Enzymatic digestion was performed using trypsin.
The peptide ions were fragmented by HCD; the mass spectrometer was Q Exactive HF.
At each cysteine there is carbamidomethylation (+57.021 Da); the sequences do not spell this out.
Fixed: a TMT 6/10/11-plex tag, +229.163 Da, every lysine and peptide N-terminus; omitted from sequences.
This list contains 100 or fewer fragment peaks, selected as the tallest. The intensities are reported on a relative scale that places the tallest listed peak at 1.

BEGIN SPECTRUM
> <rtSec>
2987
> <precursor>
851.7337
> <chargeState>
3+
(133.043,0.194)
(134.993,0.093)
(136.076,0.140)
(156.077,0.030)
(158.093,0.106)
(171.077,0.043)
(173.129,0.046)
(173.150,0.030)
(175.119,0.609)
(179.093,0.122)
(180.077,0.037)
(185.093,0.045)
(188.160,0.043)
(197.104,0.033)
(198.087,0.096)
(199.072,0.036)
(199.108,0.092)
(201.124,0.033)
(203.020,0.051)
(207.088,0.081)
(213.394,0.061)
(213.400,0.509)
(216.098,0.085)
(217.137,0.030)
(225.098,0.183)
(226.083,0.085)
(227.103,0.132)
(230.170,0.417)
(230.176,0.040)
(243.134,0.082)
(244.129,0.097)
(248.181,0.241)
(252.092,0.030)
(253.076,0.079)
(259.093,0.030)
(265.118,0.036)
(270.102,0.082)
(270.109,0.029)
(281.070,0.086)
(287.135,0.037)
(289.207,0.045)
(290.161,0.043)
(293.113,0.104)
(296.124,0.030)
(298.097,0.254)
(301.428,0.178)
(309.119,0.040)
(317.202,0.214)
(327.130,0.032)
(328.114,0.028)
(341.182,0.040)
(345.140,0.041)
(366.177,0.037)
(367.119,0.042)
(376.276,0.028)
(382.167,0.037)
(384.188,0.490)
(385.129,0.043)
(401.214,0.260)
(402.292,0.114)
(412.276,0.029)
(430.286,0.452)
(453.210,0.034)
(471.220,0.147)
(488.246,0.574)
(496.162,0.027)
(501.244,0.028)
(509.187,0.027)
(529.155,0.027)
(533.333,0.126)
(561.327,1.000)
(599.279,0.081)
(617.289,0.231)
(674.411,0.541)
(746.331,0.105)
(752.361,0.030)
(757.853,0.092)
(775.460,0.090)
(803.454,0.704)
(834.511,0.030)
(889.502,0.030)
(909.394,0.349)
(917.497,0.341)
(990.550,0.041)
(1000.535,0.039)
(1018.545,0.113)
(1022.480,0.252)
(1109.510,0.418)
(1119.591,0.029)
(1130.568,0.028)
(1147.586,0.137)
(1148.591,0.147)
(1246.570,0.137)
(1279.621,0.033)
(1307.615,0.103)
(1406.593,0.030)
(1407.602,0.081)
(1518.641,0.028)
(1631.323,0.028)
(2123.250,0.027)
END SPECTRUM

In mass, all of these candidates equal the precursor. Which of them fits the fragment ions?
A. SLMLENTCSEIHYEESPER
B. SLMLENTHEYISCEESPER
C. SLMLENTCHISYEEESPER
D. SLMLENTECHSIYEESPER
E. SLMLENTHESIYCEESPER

D, which is SLMLENTECHSIYEESPER. The counts of b and y ions that match are 13 for A, 12 for B, 12 for C, 19 for D and 12 for E.

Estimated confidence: 0.99
Peak assignments:
175.119,y1 +R
401.214,y3 +PE
488.246,y4 +S
617.289,y5 +E
746.331,y6 +E
909.394,y7 +Y
1022.480,y8 +I
1109.510,y9 +S
1246.570,y10 +H
1406.593,y11 +C
317.202,b1 +S
430.286,b2 +L
561.327,b3 +M
674.411,b4 +L
803.454,b5 +E
917.497,b6 +N
1018.545,b7 +T
1147.586,b8 +E
1307.615,b9 +C
158.093,y1-NH3
287.135,y2-NH3
384.188,y3-NH3
471.220,y4-NH3
599.279,y5-H2O
412.276,b2-H2O
1000.535,b7-H2O
1130.568,b8-NH3
289.207,a1
402.292,a2
533.333,a3
775.460,a5
889.502,a6
990.550,a7
1119.591,a8
1279.621,a9
173.129,SI-CO internal
185.093,SP internal
197.104,HS-CO internal
198.087,NT-H2O internal
199.108,PE-CO internal
201.124,SI internal
207.088,HS-H2O internal
216.098,NT internal
225.098,HS internal
227.103,PE internal
243.134,LE internal
259.093,EE internal
265.118,YE-CO internal
270.102,CH-CO internal
293.113,YE internal
298.097,CH internal
327.130,ENT-H2O internal
345.140,ENT internal
367.119,CHS-H2O internal
385.129,CHS internal
501.244,HSIY internal
509.187,YEES internal
133.043,immonium C(cam)
136.076,immonium Y
230.170,intact tag
1148.591,b8 M+1